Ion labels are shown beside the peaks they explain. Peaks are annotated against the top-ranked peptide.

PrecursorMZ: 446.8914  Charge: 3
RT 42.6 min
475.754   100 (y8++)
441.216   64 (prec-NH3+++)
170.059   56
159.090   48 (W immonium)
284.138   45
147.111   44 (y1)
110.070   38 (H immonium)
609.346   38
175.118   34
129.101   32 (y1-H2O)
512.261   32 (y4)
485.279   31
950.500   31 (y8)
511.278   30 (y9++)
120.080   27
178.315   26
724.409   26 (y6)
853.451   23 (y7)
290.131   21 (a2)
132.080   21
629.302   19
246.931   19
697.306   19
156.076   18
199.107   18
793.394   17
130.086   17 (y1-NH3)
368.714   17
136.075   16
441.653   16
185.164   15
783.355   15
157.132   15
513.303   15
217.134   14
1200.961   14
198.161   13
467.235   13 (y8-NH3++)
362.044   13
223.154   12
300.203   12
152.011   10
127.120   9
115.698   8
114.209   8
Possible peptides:
- WMAPEVIHNNK, 99%
PTMs: none | Monoisotopic mass: 1337.6550 Da | Error: -2.0 ppm | Share of listed intensity explained: 46% | Bonds covered: 6 of 10 | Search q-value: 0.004 | Neutral mass: 1337.652 Da | Peptide ends: one end was not made by the enzyme | Residues the ladder does not order: W1-M2, V6-I7, H8-N10

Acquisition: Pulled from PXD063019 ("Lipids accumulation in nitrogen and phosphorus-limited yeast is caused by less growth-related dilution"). Species listed for the study: Yarrowia lipolytica and Rhodotorula toruloides. Experimental condition: strain: IFO0880; material: cells; method: label-free data-dependent acquisition, Orbitrap Fusion Lumos. Digestion: trypsin. For these spectra the fragmentation method was HCD.